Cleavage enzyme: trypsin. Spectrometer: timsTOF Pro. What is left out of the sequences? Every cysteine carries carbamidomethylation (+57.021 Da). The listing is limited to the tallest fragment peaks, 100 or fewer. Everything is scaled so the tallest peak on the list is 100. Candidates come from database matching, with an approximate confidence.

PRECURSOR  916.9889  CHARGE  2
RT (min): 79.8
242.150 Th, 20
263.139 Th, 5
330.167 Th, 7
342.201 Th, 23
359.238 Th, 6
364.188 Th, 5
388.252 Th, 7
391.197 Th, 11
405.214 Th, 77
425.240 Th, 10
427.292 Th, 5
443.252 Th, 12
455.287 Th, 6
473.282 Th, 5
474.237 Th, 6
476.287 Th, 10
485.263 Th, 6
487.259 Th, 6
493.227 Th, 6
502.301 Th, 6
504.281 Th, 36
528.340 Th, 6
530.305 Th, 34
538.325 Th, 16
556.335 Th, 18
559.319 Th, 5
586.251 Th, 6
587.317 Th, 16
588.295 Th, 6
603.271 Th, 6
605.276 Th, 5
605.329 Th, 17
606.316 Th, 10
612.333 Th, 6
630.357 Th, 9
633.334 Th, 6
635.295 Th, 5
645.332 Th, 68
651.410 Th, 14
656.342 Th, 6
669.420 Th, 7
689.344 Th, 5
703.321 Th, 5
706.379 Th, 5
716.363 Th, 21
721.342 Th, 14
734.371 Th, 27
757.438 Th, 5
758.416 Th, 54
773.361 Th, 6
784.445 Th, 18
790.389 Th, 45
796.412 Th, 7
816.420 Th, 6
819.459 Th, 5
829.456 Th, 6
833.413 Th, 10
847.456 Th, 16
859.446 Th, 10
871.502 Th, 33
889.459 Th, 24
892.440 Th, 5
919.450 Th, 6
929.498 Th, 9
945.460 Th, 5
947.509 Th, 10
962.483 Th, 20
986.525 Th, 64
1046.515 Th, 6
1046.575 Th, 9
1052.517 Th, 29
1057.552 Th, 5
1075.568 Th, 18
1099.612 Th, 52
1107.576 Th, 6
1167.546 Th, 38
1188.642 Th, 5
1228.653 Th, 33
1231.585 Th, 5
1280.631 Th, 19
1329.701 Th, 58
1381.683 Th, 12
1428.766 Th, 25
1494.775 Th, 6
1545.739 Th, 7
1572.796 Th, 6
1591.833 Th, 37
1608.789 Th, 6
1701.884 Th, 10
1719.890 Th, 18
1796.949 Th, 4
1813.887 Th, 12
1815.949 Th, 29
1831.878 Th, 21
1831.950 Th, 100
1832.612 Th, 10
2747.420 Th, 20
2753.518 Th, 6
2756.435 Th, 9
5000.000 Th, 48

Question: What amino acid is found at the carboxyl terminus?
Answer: Residue: arginine (R).

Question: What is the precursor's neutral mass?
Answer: 1831.963 Da, from (m/z − 1.00728) × 2.

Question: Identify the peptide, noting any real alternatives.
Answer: IQYVTELDLVEGNAIR 99%

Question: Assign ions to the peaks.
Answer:
b3	405.214
y9	986.525
y12	1329.701
y7	758.416
y10	1099.612
y14	1591.833
b4	504.281
y5	530.305
y11	1228.653
y8	871.502
b6	734.371
y13	1428.766
LDL internal	342.201
b6-H2O	716.363
b8	962.483
b2	242.150
b9	1075.568
y15	1719.890
b5	605.329
b5-H2O	587.317
b7	847.456
VTEL internal	443.252
QYV internal	391.197
y11-NH3^2+	606.316
a4	476.287
y15-H2O	1701.884
VTE internal	330.167
YVTE internal	493.227
y3	359.238
b4-NH3	487.259
a7	819.459
b9-H2O	1057.552
y13-NH3^2+	706.379
b8-NH3	945.460
y4	473.282
YV internal	263.139
YVT internal	364.188